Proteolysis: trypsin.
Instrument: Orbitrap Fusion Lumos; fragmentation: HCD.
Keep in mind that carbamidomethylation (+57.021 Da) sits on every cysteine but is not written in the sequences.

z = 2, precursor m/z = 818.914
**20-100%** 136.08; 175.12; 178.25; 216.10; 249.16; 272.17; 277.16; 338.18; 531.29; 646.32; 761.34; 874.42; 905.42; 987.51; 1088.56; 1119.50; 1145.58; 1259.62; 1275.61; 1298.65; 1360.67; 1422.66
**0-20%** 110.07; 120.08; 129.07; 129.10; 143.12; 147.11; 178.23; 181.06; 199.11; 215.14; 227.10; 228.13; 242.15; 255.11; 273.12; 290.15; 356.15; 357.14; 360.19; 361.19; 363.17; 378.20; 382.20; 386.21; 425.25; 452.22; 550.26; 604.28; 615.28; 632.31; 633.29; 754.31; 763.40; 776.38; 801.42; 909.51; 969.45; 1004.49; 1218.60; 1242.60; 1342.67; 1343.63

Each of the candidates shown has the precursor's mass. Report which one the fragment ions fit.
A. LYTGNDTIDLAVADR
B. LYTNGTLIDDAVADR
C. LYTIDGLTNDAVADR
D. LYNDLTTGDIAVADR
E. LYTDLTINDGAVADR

Result: B, LYTNGTLIDDAVADR. Count the b and y ions that match: 9 for A, 14 for B, 9 for C, 6 for D and 8 for E.

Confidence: 0.99
Matched peaks: [(175.12, "y1"), (290.15, "y2"), (361.19, "y3"), (531.29, "y5"), (646.32, "y6"), (761.34, "y7"), (874.42, "y8"), (987.51, "y9"), (1088.56, "y10"), (1145.58, "y11"), (1259.62, "y12"), (1360.67, "y13"), (277.16, "b2"), (763.40, "b7"), (273.12, "y2-NH3"), (1242.60, "y12-NH3"), (1342.67, "y13-H2O"), (1343.63, "y13-NH3"), (360.19, "b3-H2O"), (632.31, "b6-H2O"), (633.29, "b6-NH3"), (249.16, "a2"), (215.14, "int. TL"), (216.10, "int. TN"), (242.15, "int. AVA"), (136.08, "Imm-Y")]